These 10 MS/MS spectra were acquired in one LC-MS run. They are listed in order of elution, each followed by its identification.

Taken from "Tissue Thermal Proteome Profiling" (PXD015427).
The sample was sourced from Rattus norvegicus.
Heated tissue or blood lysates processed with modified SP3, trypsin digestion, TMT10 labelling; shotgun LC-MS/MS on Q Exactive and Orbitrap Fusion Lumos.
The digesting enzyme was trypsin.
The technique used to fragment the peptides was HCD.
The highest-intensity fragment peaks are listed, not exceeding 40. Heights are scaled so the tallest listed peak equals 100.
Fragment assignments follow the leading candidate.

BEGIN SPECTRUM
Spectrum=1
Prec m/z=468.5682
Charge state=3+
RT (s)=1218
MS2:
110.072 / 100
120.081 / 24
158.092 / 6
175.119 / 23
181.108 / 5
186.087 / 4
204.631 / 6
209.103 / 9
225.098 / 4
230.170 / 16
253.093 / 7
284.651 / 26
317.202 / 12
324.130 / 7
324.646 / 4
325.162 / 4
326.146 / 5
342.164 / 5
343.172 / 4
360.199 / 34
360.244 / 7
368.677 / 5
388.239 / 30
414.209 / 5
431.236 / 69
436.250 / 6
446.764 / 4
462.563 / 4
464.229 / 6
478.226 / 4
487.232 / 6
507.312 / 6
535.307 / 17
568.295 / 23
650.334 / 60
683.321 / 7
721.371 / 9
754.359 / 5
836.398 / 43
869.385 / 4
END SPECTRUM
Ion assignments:
y1 +R	175.119
y3 +GQ	360.199
y4 +A	431.236
y5 +H	568.295
y5^2	284.651
y6 +D	683.321
y6^2	342.164
y7 +A	754.359
y8 +D	869.385
b1 +(+229.16)-S	317.202
b2 +A	388.239
b3 +F	535.307
b4 +D	650.334
b5 +A	721.371
b6 +D	836.398
b7^2 +H	487.232
y1-NH3	158.092
y3-NH3	343.172
y4-NH3	414.209
y7-H2O^2	368.677
b7-H2O^2	478.226
a2	360.244
a3	507.312
precursor-H2O^3	462.563
internal HA-CO	181.108
internal GQ	186.087
internal HA	209.103
internal DH-CO	225.098
internal DH	253.093
internal ADH	324.130
immonium H	110.072
immonium F	120.081
whole tag	230.170
What it could be:
#1 (+229.16)-SAFDADHAGQR: 0.99

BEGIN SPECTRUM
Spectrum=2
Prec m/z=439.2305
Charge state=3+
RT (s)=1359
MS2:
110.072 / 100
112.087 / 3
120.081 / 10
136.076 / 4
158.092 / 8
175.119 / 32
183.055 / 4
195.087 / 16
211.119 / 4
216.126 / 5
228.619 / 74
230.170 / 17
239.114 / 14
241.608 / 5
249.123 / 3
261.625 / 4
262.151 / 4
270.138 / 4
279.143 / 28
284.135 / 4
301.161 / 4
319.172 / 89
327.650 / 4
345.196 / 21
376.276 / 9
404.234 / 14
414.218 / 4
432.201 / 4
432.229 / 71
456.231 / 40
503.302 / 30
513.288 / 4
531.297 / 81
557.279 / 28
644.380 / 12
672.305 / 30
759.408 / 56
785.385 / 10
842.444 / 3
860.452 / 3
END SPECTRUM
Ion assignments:
y1 +R	175.119
y2 +S	262.151
y3 +G	319.172
y4 +H	456.231
y4^2	228.619
y5 +T	557.279
y5^2	279.143
y6 +D	672.305
y7 +L	785.385
b1 +(+229.16)-D	345.196
b2 +S	432.229
b3 +V	531.297
b4 +L	644.380
b5 +D	759.408
b6 +T	860.452
y1-NH3	158.092
y3-H2O	301.161
y5-H2O^2	270.138
y6-H2O^2	327.650
b2-H2O	414.218
b3-H2O	513.288
b6-H2O	842.444
a2	404.234
a3	503.302
internal HG	195.087
internal TH-CO	211.119
internal TH	239.114
immonium H	110.072
immonium R-NH3	112.087
whole tag	230.170
What it could be:
#1 (+229.16)-DSVLDTHGSR: 0.99

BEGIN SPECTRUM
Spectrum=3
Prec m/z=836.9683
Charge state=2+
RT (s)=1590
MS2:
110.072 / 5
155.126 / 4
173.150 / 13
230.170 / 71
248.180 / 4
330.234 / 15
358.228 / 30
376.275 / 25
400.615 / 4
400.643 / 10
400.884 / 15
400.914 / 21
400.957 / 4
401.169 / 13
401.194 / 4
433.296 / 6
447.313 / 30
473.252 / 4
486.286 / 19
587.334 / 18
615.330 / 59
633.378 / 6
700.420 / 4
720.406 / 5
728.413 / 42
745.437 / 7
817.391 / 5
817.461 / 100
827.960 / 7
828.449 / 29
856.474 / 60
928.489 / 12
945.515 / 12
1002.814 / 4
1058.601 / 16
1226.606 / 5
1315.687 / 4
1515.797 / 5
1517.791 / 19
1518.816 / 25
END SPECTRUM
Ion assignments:
y1 +K(+229.16)	376.275
y2 +A	447.313
y4 +GE	633.378
y5 +S	720.406
y6 +P	817.461
y7 +Q	945.515
y8 +L	1058.601
y10 +QE	1315.687
b1 +(+229.16)-Q	358.228
b2 +Q	486.286
b3 +E	615.330
b4 +L	728.413
b5 +Q	856.474
b9	1226.606
y7-NH3	928.489
a1	330.234
a3	587.334
a4	700.420
precursor-H2O^2	827.960
precursor-NH3^2	828.449
whole tag	230.170
What it could be:
#1 (+229.16)-QQELQPSGEAK(+229.16): 0.99

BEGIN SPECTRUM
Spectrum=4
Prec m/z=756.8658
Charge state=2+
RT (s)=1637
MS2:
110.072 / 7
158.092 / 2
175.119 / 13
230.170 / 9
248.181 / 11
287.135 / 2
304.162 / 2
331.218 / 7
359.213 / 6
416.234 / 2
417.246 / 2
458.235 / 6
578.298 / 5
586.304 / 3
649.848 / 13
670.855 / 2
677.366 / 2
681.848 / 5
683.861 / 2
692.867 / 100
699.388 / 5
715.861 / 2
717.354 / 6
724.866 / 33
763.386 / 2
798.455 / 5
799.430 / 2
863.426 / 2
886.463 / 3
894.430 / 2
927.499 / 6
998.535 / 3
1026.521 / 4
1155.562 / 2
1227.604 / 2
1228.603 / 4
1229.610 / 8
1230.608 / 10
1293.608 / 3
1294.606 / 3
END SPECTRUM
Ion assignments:
y1 +R	175.119
y2 +E	304.162
y7	863.426
b1 +(+229.16)-E	359.213
b2 +G	416.234
b5 +M(+15.99)SI	763.386
y1-NH3	158.092
y2-NH3	287.135
y4-CH4SO	458.235
y7-CH4SO	799.430
y8-CH4SO	886.463
b4-CH4SO	586.304
b5-CH4SO	699.388
b6-CH4SO	798.455
b7-CH4SO	927.499
b8-CH4SO	998.535
a1	331.218
precursor-CH4SO^2	724.866
whole tag	230.170
What it could be:
#1 (+229.16)-EGM(+15.99)SIVEAM(+15.99)ER: 0.90

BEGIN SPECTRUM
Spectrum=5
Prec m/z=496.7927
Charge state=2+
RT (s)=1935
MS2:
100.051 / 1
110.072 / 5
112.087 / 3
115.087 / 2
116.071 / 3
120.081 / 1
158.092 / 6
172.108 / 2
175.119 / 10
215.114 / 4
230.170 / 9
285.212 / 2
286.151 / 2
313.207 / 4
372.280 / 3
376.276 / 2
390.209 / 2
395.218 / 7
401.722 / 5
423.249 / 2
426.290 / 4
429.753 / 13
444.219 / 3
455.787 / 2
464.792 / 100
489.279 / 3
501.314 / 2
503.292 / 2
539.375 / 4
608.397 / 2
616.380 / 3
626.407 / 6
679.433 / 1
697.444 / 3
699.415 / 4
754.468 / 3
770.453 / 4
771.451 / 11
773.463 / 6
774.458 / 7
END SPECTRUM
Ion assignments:
y1 +R	175.119
y4 +SAG	390.209
y5 +L	503.292
y6 +L	616.380
y1-NH3	158.092
y2-NH3	215.114
y3-NH3	286.151
b2-CH4SO	426.290
b3-CH4SO	539.375
b4-CH4SO	626.407
b5-CH4SO	697.444
b6-CH4SO	754.468
precursor-CH4SO^2	464.792
immonium R-NH3	112.087
whole tag	230.170
What it could be:
#1 (+229.16)-M(+15.99)LLSAGR: 0.90

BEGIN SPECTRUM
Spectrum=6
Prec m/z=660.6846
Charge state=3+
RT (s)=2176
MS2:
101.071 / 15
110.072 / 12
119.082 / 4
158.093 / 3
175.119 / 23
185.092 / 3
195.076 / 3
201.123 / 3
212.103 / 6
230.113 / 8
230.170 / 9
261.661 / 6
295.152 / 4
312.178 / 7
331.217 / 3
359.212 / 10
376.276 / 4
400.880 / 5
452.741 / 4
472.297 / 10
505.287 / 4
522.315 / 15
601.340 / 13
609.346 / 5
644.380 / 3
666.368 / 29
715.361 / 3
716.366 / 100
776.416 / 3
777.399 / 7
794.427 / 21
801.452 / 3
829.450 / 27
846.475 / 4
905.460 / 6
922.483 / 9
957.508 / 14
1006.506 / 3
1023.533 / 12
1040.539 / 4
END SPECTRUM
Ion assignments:
y1 +R	175.119
y2 +H	312.178
y4 +PL	522.315
y4^2	261.661
y5 +S	609.346
y6 +G	666.368
y7 +Q	794.427
y8 +Q	922.483
y9 +T	1023.533
b1 +(+229.16)-E	359.212
b2 +L	472.297
b3 +E	601.340
b4 +D	716.366
b5 +L	829.450
b6 +Q	957.508
y1-NH3	158.093
y2-NH3	295.152
y4-NH3	505.287
y7-H2O	776.416
y7-NH3	777.399
y8-NH3	905.460
y8-H2O^2	452.741
y9-NH3	1006.506
b7-H2O	1040.539
a1	331.217
a5	801.452
internal SP	185.092
internal QT-H2O	212.103
internal QT	230.113
immonium Q	101.071
immonium H	110.072
whole tag	230.170
What it could be:
#1 (+229.16)-ELEDLQTQQGSPLHR: 0.99

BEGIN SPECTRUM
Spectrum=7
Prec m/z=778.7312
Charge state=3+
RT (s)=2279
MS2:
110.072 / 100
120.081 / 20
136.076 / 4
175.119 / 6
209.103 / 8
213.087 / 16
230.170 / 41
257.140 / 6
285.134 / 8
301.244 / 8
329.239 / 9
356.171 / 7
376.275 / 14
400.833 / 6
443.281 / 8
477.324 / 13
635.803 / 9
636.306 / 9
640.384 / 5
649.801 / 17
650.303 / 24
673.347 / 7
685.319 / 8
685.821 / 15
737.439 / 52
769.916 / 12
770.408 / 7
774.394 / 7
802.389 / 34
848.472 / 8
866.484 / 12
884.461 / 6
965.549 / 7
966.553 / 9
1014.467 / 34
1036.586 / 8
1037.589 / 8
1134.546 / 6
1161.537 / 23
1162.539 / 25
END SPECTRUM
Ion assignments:
y1 +K(+229.16)	376.275
y2 +T	477.324
y3 +Y	640.384
y4 +P	737.439
y5 +E	866.484
y6 +V	965.549
y7 +A	1036.586
b5	673.347
b6 +E	802.389
b8 +PD	1014.467
b9 +F	1161.537
b10^2 +H	649.801
b11^2 +A	685.319
y5-H2O	848.472
a6	774.394
internal HA	209.103
internal PD	213.087
internal FH-CO	257.140
internal FH	285.134
internal FHA	356.171
immonium H	110.072
immonium F	120.081
immonium Y	136.076
whole tag	230.170
b10^2+i	650.303
y7+i	1037.589
b9+i	1162.539
What it could be:
#1 (+229.16)-SQNGGEPDFHAVEPYTK(+229.16): 0.99

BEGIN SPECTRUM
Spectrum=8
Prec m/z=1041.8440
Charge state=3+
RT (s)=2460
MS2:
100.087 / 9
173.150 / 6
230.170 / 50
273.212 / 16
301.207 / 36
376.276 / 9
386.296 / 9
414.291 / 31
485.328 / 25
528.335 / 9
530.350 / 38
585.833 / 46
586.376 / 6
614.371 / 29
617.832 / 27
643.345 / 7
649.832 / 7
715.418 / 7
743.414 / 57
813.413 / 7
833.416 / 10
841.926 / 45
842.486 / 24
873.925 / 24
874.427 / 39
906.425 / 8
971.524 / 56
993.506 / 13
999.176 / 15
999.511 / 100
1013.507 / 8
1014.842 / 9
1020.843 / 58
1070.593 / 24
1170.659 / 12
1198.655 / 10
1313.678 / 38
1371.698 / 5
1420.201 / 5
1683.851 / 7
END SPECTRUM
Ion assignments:
y1 +K(+229.16)	376.276
y3 +PG	530.350
y9^2	649.832
b1 +(+229.16)-A	301.207
b2 +L	414.291
b3 +A	485.328
b4 +E	614.371
b5 +E	743.414
b6 +V	842.486
b7 +E	971.524
b8 +V	1070.593
b9 +Q	1198.655
b10 +D	1313.678
y9-CH4SO^2	617.832
a1	273.212
a2	386.296
a4	586.376
a5	715.418
a9	1170.659
whole tag	230.170
What it could be:
#1 (+229.16)-ALAEEVEVQDGPNEDGNM(+15.99)FM(+15.99)RPGK(+229.16): 0.99

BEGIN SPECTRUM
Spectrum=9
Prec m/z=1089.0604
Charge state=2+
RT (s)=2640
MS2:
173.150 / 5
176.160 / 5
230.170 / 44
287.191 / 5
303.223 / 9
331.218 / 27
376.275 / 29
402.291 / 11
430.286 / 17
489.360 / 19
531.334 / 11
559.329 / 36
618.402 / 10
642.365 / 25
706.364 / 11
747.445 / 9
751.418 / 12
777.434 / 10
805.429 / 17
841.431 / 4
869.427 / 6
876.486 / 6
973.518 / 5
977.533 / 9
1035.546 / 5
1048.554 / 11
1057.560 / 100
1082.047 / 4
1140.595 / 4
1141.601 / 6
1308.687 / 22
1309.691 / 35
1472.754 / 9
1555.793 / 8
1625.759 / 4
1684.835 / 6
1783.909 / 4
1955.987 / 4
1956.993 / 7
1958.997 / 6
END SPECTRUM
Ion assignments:
y1 +K(+229.16)	376.275
y2 +L	489.360
y3 +E	618.402
y4 +E	747.445
y5 +E	876.486
y6 +T	977.533
y7 +Y	1140.595
y9 +PA	1308.687
b1 +(+229.16)-T	331.218
b2 +V	430.286
b3 +E	559.329
b4 +M(+15.99)	706.364
b5 +Y	869.427
b4-CH4SO	642.365
b5-CH4SO	805.429
b7-CH4SO	973.518
a1	303.223
a2	402.291
a3	531.334
a5	841.431
whole tag	230.170
y7+i	1141.601
y9+i	1309.691
What it could be:
#1 (+229.16)-TVEM(+15.99)YPAYTEEELK(+229.16): 0.99

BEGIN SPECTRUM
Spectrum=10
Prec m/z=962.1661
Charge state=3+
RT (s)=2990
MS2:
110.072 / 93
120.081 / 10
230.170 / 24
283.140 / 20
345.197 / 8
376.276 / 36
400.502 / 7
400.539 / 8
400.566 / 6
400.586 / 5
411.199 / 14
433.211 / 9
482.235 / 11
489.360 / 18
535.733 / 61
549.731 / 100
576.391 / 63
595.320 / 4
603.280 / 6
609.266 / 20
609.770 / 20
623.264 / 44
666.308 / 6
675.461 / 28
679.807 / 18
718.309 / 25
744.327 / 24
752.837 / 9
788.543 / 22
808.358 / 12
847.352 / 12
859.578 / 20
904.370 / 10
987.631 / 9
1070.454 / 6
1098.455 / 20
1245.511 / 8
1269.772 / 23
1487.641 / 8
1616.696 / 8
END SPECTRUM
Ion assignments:
y1 +K(+229.16)	376.276
y2 +L	489.360
y3 +S	576.391
y4 +V	675.461
y5 +L	788.543
y6 +A	859.578
y7 +Q	987.631
y10 +PGQ	1269.772
b1 +(+229.16)-D	345.197
b3 +EE	603.280
b4 +D	718.309
b5 +E	847.352
b6 +G	904.370
b8 +GH	1098.455
b8^2	549.731
b9 +F	1245.511
b9^2	623.264
b10^2 +L	679.807
b11 +E	1487.641
b11^2	744.327
b12^2 +Q	808.358
a8	1070.454
internal QPG	283.140
internal QPGQ	411.199
internal PGQQA	482.235
internal PGQQAL	595.320
immonium H	110.072
immonium F	120.081
whole tag	230.170
What it could be:
#1 (+229.16)-DEEDEGGHFLEQPGQQALVSLK(+229.16): 0.99